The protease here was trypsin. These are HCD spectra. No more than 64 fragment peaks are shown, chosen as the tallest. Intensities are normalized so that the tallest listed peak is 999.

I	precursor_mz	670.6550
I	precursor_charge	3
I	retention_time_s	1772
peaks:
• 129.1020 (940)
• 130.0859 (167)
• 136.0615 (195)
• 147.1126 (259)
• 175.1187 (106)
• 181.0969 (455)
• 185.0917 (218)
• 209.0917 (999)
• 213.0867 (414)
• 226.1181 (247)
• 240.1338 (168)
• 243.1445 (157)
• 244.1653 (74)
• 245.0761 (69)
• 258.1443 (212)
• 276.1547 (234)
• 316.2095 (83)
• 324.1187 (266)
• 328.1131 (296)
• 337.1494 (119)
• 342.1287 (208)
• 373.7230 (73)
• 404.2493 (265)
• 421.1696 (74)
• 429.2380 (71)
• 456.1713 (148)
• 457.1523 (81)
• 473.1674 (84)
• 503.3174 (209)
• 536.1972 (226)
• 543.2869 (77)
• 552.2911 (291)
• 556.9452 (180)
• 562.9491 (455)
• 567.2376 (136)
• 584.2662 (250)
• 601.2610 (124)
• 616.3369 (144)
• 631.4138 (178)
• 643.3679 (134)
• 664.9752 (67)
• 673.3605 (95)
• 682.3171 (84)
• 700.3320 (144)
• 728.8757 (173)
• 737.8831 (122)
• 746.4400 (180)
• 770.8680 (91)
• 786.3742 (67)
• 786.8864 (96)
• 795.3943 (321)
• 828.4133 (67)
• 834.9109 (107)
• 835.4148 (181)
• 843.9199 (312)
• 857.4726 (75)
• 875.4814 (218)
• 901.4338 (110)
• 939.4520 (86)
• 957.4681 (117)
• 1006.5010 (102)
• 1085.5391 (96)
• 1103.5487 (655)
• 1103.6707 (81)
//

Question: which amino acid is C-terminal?
Lysine, written K.

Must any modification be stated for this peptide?
Yes, this peptide has cyclisation to pyroglutamate on the N-terminus.

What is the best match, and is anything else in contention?
1. [-17.0265]-QPDPDENKPMEDKVKEK - 0.99

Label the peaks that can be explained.
129.1020 is y1-H2O, 130.0859 is y1-NH3, 147.1126 is y1, 181.0969 is a2, 185.0917 is internal PD-CO, 209.0917 is b2, 213.0867 is internal PD, 243.1445 is internal NK, 245.0761 is internal DE, 258.1443 is y2-H2O, 276.1547 is y2, 316.2095 is y5(2+), 324.1187 is b3, 328.1131 is internal DPD, 342.1287 is internal PDE, 373.7230 is y6(2+), 404.2493 is y3, 421.1696 is b4, 429.2380 is y7-H2O(2+), 456.1713 is internal PDEN, 457.1523 is internal DPDE, 473.1674 is internal PMED, 503.3174 is y4, 536.1972 is b5, 543.2869 is y9-H2O(2+), 552.2911 is y9(2+), 562.9491 is y14(3+), 584.2662 is internal PDENK, 601.2610 is internal PMEDK, 616.3369 is y10(2+), 631.4138 is y5, 664.9752 is precursor-NH3(3+), 673.3605 is y11(2+), 700.3320 is internal PMEDKV, 728.8757 is y12-H2O(2+), 737.8831 is y12(2+), 746.4400 is y6, 786.8864 is y13-NH3(2+), 795.3943 is y13(2+), 834.9109 is y14-H2O(2+), 835.4148 is y14-NH3(2+), 843.9199 is y14(2+), 857.4726 is y7-H2O, 875.4814 is y7, 901.4338 is y15(2+)